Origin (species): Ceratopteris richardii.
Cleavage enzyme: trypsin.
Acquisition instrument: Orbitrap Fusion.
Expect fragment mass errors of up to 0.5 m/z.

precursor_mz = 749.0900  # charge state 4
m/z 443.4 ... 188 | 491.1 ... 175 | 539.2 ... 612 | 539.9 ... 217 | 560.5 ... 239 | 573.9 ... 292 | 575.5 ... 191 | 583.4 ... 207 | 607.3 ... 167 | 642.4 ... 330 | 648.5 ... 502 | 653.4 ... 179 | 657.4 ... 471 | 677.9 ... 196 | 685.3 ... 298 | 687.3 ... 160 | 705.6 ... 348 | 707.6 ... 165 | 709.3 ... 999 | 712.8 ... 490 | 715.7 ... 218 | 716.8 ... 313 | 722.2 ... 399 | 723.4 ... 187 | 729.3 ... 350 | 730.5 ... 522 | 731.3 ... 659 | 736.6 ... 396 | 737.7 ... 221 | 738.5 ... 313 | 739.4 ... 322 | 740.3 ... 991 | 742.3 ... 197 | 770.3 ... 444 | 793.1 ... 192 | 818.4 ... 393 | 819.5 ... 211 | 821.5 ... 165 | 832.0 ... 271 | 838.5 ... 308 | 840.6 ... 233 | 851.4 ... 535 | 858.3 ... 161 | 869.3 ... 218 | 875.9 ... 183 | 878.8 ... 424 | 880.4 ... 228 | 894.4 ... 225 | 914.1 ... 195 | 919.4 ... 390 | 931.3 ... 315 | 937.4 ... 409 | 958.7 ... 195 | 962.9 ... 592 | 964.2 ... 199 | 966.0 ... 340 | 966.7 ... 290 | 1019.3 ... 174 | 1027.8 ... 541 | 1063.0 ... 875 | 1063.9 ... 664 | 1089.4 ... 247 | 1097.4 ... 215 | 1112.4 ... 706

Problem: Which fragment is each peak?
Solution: 742.3 = y6, 840.6 = y14++, 875.9 = y15++ +A, 919.4 = y16++ +S, 962.9 = y17++ +S, 642.4 = y17+++, 1027.8 = y18++ +E, 1063.0 = y19++ +A, 709.3 = y19+++, 1112.4 = y20++ +V, 894.4 = y24+++, 937.4 = y25+++ +E, 443.4 = b4, 657.4 = b6 +VD, 770.3 = b7 +I, 869.3 = b8 +V, 722.2 = b14++, 653.4 = y5-H2O, 851.4 = y23+++ or b8-H2O

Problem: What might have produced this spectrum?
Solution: PSEEVDIVAESSAQQQHAEESAHEETR
Est. probability: 0.99